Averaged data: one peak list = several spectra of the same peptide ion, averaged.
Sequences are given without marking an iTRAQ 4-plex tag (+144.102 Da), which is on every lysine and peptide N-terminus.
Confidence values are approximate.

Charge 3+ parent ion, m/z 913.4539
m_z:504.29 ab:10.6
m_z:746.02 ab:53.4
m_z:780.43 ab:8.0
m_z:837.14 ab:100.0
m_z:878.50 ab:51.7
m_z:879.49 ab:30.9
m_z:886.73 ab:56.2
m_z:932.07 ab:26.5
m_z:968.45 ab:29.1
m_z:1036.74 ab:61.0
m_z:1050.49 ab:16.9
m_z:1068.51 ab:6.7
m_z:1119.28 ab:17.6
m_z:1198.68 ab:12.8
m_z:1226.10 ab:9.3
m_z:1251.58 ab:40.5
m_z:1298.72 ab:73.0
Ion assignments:
878.50,y6
1050.49,y8 +GD
837.14,y15++
886.73,y16++ +V
1036.74,y19++ +DNA
746.02,y20+++ +Y
504.29,b5
879.49,y6 isotope
Candidate: GGSTGYDNAVALPAGGRGDEEELSK, highly likely, 90%
Theoretical neutral mass: 2737.3399 Da
Explained intensity: 63%

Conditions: The sample analysed here came from Arabidopsis thaliana. Ion dissociation was performed by CID. Low-resolution MS/MS; allow 0.5 m/z on fragment masses.